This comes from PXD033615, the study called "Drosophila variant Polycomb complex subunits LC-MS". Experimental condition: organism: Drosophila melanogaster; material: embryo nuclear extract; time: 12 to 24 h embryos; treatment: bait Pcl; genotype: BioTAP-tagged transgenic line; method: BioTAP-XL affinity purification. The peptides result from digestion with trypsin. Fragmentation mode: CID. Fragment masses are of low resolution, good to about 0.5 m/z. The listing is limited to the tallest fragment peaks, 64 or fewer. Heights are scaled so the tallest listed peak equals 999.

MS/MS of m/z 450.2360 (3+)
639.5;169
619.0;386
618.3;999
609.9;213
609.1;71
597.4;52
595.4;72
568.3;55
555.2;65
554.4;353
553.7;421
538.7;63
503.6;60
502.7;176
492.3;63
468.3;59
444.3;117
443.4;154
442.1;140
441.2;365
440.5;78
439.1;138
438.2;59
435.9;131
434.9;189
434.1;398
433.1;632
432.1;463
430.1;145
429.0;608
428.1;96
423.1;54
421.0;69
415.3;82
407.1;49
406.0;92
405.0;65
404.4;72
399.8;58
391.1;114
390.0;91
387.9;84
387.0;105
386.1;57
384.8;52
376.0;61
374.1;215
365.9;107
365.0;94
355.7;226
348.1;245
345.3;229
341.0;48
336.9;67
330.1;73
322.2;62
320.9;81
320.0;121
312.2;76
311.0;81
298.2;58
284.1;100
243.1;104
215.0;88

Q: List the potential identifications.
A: IERPVDFM[+15.9949]PTK (high)

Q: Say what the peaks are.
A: [(618.3, "y10^2"), (429.0, "b7^2"), (553.7, "y9^2"), (345.3, "y3"), (355.7, "b6^2"), (502.7, "b8^2"), (243.1, "b2"), (595.4, "b5"), (492.3, "y4"), (298.2, "b5^2")]